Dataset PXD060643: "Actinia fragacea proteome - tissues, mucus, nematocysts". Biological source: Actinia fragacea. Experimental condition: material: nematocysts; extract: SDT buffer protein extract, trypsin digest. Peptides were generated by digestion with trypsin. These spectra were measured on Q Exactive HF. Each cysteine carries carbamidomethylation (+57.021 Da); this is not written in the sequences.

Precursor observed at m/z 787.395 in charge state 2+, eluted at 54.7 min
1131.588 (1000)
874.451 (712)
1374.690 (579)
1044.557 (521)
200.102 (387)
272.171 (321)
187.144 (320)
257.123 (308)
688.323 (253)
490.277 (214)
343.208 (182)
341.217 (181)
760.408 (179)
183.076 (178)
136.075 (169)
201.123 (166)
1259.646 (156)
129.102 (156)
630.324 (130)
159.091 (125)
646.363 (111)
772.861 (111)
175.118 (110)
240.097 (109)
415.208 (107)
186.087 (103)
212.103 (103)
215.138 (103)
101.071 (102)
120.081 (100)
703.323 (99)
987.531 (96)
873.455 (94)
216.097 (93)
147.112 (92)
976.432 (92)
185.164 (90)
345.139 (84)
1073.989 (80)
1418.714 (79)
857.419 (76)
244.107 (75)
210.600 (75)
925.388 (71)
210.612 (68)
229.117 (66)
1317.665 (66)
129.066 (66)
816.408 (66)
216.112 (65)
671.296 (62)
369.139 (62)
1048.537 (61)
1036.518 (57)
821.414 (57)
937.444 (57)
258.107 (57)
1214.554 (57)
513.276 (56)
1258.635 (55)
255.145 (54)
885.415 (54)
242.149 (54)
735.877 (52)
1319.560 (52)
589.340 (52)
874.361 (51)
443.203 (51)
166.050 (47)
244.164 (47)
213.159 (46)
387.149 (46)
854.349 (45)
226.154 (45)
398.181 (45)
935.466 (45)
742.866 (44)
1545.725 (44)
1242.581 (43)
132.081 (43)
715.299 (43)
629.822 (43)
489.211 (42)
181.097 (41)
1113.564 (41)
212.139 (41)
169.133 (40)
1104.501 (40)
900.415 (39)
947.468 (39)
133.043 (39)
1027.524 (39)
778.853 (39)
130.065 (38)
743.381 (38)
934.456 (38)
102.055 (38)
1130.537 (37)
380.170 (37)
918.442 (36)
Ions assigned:
  175.118 y1
  272.171 y2
  343.208 y3
  490.277 y4
  589.340 y5
  646.363 y6
  760.408 y7
  874.451 y8
  987.531 y9
  1044.557 y10
  1131.588 y11
  1317.665 y12
  1374.690 y13
  200.102 b2
  257.123 b3
  443.203 b4
  255.145 y2-NH3
  743.381 y7-NH3
  857.419 y8-NH3
  1027.524 y10-NH3
  742.866 y14-H2O^2
  183.076 b2-NH3
  240.097 b3-NH3
  1214.554 b12-NH3
  415.208 a4
  186.087 int(QG)
  216.112 int(GW-CO)
  244.107 int(GW)
  101.071 imm. Q
  120.081 imm. F
  159.091 imm. W
Candidate peptides:
1. AQGWSGINNGVFAPR	99%
PTMs: none | Formula: C70H104N22O20 | Calculated mass: 1572.7797 Da | Cleavages seen: 13 of 14 | Residues whose order the peaks leave open: A1-Q2